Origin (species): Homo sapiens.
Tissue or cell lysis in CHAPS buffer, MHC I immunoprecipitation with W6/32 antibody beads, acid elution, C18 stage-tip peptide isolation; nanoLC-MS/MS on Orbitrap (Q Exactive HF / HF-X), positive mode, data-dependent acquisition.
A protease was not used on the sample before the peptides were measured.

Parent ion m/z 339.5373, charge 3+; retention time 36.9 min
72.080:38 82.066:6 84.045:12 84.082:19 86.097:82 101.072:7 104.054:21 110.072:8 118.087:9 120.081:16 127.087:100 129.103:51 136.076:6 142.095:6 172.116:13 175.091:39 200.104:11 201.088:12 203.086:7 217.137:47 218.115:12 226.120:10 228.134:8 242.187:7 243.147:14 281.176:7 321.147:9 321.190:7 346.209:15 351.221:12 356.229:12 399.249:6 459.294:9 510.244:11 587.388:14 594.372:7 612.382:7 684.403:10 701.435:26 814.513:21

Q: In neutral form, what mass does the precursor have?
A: 1015.590 Da; that is (m/z − 1.00728) times 3.

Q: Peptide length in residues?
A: 9 residues.

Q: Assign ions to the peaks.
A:
218.12,y2+
346.21,y3+
459.29,y4+
587.39,y5+
701.44,y6+
351.22,y6++
814.51,y7+
203.09,b2+
200.10,y2-H2O+
201.09,y2-NH3+
684.40,y6-NH3+
399.25,y7-NH3++
175.09,a2+
356.23,int. INK
84.05,immonium Q-NH3
84.08,immonium K-NH3
86.10,immonium L/I
101.07,immonium Q
104.05,immonium M

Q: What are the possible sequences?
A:
1. AMINKLKQA (0.99)